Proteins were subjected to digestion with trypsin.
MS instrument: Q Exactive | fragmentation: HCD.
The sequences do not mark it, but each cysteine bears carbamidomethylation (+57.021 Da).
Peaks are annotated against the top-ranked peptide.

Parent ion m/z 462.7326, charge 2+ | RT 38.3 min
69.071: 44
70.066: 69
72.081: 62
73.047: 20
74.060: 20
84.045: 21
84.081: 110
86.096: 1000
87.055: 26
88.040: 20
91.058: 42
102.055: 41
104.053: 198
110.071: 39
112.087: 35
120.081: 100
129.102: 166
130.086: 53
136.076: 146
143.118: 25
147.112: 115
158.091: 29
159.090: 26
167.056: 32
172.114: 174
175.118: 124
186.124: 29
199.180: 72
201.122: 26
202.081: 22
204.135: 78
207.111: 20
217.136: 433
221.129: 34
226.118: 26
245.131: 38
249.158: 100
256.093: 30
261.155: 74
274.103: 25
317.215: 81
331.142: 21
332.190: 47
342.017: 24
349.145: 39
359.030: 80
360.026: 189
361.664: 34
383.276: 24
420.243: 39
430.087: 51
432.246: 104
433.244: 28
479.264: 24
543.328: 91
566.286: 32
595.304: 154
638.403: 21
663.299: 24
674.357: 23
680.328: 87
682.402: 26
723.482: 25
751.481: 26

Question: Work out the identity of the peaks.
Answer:
ion	m/z
y1 +K	147.11
y2 +N	261.16
y3 +A	332.19
y4 +F	479.26
y5 +S	566.29
y6 +N	680.33
b2 +MI	245.13
y1-H2O	129.10
y1-NH3	130.09
y6-NH3	663.30
a2	217.14
int NS	202.08
immonium K-NH3	84.08
immonium L/I	86.10
immonium N	87.06
immonium M	104.05
immonium F	120.08

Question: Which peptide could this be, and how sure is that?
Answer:
1. MINSFANK, 99%

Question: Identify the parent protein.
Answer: Lysophospholipase 2 (PLB2, Q03674), residues 354 to 361.

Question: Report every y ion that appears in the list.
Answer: y1, y2, y3, y4, y5 and y6.

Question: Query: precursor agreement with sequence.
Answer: That is an error of -3.1 ppm, since the calculated m/z is 462.7340.